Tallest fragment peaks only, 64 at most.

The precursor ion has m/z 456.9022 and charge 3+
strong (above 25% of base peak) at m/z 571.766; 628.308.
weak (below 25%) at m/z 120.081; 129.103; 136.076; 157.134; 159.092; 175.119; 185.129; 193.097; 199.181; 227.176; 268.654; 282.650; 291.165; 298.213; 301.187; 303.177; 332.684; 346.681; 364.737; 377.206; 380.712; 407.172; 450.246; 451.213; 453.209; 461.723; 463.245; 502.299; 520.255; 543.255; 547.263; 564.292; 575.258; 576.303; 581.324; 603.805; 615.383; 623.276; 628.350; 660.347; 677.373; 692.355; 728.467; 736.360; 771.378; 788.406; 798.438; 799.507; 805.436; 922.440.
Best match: LLGYWIC[Carbamidomethyl]C[Carbamidomethyl]RK
Confidence in the match: very high
Calculated mass: 1367.6842 Da | Error: +0.4 ppm | Explained intensity: 64% | Cleavages seen: 7 of 9 | Measured neutral mass: 1367.685 Da | Stretches of unproven order: C8-K10
Ion assignments: 129.10: y1-H2O, 136.08: imm. Y, 159.09: imm. W, 199.18: a2, 227.18: b2, 407.17: internal GYW, 453.21: y6-NH3++, 461.72: y6++, 463.25: y3, 520.26: internal LGYW, 543.26: y7++, 571.77: y8++, 623.28: y4, 628.31: y9++, 736.36: y5, 922.44: y6

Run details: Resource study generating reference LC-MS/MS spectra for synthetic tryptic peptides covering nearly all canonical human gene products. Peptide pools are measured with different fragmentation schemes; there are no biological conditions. Experimental condition: run type: standard. Peptides were fragmented with HCD. Material: synthetic peptides.